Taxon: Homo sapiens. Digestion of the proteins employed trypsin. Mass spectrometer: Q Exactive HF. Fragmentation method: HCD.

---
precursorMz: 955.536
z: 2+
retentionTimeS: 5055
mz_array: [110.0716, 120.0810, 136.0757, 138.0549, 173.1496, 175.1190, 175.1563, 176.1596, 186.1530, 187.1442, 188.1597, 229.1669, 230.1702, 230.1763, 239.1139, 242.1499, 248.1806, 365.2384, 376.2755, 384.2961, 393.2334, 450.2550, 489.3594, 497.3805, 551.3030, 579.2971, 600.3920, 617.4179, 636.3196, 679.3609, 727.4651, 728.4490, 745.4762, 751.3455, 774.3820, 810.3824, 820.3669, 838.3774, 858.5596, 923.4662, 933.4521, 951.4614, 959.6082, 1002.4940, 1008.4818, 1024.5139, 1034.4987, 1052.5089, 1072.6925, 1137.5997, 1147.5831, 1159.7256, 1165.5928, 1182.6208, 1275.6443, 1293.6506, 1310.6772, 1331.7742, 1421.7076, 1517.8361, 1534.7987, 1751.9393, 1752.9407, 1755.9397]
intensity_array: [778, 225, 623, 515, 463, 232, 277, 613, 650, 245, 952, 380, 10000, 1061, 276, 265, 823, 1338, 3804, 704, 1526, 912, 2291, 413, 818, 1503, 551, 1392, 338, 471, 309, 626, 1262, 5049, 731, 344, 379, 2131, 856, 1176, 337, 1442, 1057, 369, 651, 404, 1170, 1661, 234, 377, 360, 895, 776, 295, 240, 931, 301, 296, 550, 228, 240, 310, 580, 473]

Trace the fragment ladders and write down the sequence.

With m/z 955.536 and charge 2+, the precursor has a neutral mass of 1909.057 Da.

y series, C-terminal end first, starting from the mass of water plus a proton (19.018):
y1 376.2755: +357.2577 = K(+229.16)
y2 489.3594: +113.0839 = L/I
y3 617.4179: +128.0585 = Q
y4 745.4762: +128.0583 = Q
y5 858.5596: +113.0834 = L/I
y6 959.6082: +101.0486 = T
y7 1072.6925: +113.0843 = L/I
y8 1159.7256: +87.0331 = S
y10 1331.7742: +172.0486 = a gap (could be D + G, in either order)
y ion 1517.8361: +186.0619 = a gap (could be W, or A + D, or E + G, in either order)
Difference between MH+ and the last y ion: 392.23 = Y with the terminal +229.16

b series | from N-terminus | start H+ (1.007):
b1 393.2334: +392.2261 = Y with the terminal +229.16
b2 450.2550: +57.0216 = G
b3 579.2971: +129.0421 = E
b4 636.3196: +57.0225 = G
b5 751.3455: +115.0259 = D
b6 838.3774: +87.0319 = S
b7 951.4614: +113.0840 = L/I
b8 1052.5089: +101.0475 = T
b9 1165.5928: +113.0839 = L/I
b10 1293.6506: +128.0578 = Q
b11 1421.7076: +128.0570 = Q
b12 1534.7987: +113.0911 = L/I
Going from the last b ion to the whole peptide (MH+ minus water): 357.26 = K(+229.16)

The matching peptide is [+229.1629]-YGEGDSLTLQQLK[+229.1629]; 1909.056 Da is its calculated mass. The masses do not tell L from I, so that choice is not read from the ladders.

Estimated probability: 99%
Marked peaks: imm. Y at 136.0757 | tag ion at 230.1702 | int LQ at 242.1499 | a1 at 365.2384 | y1 at 376.2755 | b1 at 393.2334 | b2 at 450.2550 | y2 at 489.3594 | a3 at 551.3030 | b3 at 579.2971 | y3-NH3 at 600.3920 | y3 at 617.4179 | b4 at 636.3196 | y4-H2O at 727.4651 | y4-NH3 at 728.4490 | y4 at 745.4762 | b5 at 751.3455 | a6 at 810.3824 | b6-H2O at 820.3669 | b6 at 838.3774 | y5 at 858.5596 | a7 at 923.4662 | b7-H2O at 933.4521 | b7 at 951.4614 | y6 at 959.6082 | a8 at 1024.5139 | b8-H2O at 1034.4987 | b8 at 1052.5089 | y7 at 1072.6925 | a9 at 1137.5997 | b9-H2O at 1147.5831 | y8 at 1159.7256 | b9 at 1165.5928 | b10-H2O at 1275.6443 | b10 at 1293.6506 | y10 at 1331.7742 | b11 at 1421.7076 | y12 at 1517.8361 | b12 at 1534.7987